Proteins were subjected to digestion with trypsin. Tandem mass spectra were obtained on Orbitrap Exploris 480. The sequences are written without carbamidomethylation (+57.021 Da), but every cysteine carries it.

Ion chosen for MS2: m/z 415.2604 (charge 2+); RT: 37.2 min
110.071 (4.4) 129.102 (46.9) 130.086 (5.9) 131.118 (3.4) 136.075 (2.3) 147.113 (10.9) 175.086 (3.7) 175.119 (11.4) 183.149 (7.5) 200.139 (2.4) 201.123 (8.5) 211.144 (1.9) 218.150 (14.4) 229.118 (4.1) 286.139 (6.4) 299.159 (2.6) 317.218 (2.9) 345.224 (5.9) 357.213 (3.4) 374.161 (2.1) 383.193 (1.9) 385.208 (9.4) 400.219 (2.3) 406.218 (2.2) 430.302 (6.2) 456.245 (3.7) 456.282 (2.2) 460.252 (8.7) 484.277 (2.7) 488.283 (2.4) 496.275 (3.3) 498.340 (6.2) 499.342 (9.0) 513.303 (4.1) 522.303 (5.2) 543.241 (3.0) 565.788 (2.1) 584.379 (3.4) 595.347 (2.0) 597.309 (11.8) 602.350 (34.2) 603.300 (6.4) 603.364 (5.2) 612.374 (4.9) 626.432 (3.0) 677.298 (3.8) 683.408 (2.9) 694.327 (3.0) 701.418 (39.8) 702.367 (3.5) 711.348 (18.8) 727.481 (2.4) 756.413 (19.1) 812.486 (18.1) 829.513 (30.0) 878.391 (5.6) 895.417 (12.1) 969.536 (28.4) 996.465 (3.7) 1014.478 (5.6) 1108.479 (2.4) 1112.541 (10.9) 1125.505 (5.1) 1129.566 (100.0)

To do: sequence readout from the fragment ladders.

The precursor ion (m/z 415.2604, charge 2+) has a neutral mass of 828.506 Da.

Start at 19.018 (water plus a proton) and follow the y series from the C-terminus:
y1 147.113: +128.095 = K
y2 218.150: +71.037 = A
y3 317.218: +99.068 = V
y4 430.302: +113.084 = L/I
y6 602.350: +172.048 = a gap that could be D + G
y7 701.418: +99.068 = V
Subtracting the last y ion from MH+: 128.10 = K

b ladder from the N-terminus, baseline proton = 1.007:
b 400.219: +399.212 = an unresolved gap
b 513.303: +113.084 = L/I
b 612.374: +99.071 = V
b 683.408: +71.034 = A
Remainder from the last b ion to MH+ minus water: 128.09 = K

So far the sequence reads KV{172.048}LVAK, with masses in place of the unread parts. Mass does not tell L from I, so L stands for either.

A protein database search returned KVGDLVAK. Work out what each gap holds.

GD weighs 172.048, for the gap of 172.048.
The peptide's calculated mass is 828.507 Da.

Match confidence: confident
Identified fragments:
- y(1)-H2O, 129.10
- y(1)-NH3, 130.09
- y(1), 147.11
- y(2)-H2O, 200.14
- y(2)-NH3, 201.12
- b(2)-NH3, 211.14
- y(2), 218.15
- internal GDL, 286.14
- y(3), 317.22
- b(4)-NH3, 383.19
- internal VGDL, 385.21
- b(4), 400.22
- y(4), 430.30
- b(5)-NH3, 496.28
- b(5), 513.30
- a(6), 584.38
- b(6)-NH3, 595.35
- y(6), 602.35
- b(6), 612.37
- b(7), 683.41
- y(7), 701.42
- p, 829.51
Probably mixed in: LCGRPHAYIR (3+, m/z 414.89): y(1) 175.12, y(4) 522.30, y(6) 756.41, y(8) 969.54, y(9) 1129.57